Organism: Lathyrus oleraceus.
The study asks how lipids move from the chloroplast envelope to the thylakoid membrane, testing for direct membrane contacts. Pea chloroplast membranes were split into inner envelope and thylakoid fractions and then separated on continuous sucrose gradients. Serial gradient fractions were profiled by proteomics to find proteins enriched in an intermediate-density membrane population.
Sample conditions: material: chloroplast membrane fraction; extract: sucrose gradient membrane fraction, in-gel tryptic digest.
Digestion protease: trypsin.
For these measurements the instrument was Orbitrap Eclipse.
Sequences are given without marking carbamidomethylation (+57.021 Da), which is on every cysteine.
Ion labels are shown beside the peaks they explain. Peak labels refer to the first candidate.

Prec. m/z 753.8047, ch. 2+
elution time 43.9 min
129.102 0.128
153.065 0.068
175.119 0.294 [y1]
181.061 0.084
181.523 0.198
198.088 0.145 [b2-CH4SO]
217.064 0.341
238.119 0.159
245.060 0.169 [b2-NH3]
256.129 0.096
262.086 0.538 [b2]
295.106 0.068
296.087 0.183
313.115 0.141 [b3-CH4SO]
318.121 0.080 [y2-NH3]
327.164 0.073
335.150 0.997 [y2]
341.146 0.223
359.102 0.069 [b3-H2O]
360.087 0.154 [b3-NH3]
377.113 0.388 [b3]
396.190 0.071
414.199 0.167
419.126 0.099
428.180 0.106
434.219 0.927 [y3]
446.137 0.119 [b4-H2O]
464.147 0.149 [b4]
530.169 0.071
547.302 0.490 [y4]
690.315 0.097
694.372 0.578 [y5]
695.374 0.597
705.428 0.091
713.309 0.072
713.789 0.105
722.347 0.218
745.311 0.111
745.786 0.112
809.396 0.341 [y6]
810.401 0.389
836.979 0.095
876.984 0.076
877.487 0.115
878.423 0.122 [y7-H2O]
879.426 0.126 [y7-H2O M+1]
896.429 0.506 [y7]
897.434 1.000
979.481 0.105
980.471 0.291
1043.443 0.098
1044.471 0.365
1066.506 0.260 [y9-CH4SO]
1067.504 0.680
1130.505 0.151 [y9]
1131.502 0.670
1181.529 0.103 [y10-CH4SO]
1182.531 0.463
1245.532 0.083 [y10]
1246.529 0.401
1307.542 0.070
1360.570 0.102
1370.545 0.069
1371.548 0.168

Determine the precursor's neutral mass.
1505.595 Da, from (m/z − 1.00728) × 2.

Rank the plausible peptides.
M[Oxidation]NDSM[Oxidation]SDFIVCR, probability 99%